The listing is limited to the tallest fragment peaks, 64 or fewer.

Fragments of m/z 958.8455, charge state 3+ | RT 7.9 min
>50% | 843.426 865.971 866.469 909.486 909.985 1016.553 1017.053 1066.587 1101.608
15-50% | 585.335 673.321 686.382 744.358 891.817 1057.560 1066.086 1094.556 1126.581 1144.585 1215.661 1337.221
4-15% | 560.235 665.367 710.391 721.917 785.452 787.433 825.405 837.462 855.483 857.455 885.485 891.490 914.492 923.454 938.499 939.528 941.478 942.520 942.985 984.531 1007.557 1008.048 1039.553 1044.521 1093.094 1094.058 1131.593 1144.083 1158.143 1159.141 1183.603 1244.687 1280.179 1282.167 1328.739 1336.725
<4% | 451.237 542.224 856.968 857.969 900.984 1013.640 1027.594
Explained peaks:
  1013.640 y9
  1328.739 y12 +AED
  837.462 y15 2+ +TMI
  865.971 y16 2+ +G
  909.486 y17 2+ +S
  1016.553 y19 2+ +LT
  1066.086 y20 2+ +V
  1101.608 y21 2+ +A
  1158.143 y22 2+ +I
  1215.661 y23 2+ +D
  1280.179 y24 2+ +E
  1336.725 y25 2+ +L
  891.490 y25 3+
  560.235 b5
  673.321 b6 +I
  744.358 b7 +A
  843.426 b8 +V
  1057.560 b10 +LT
  1144.585 b11 +S
  856.968 y16-H2O 2+
  857.455 y16-NH3 2+
  1008.048 y19-NH3 2+
  1093.094 y21-NH3 2+
  542.224 b5-H2O
  938.499 b9-H2O
  1039.553 b10-H2O
  1126.581 b11-H2O
  1183.603 b12-H2O
  866.469 y16 2+ iso1
  909.985 y17 2+ iso1
  1017.053 y19 2+ iso1
  1066.587 y20 2+ iso1
  1337.221 y25 2+ iso1
Proposed peptide: AMLEDIAVLTSGTMIAEDLGLKLENVK
Est. probability: 90%
Modifications: none
Chemical formula: C125H216N30O42S2
Error: +0.6 ppm

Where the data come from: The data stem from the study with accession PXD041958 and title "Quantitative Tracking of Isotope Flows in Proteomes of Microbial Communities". Experimental condition: organism: acid mine drainage microbial community; material: biofilm; time: time point 0; setting: laboratory bioreactor, 40 °C, aerobic. The proteins underwent trypsin digestion. The instrument in this experiment was LTQ Orbitrap Velos; ions were fragmented by CID.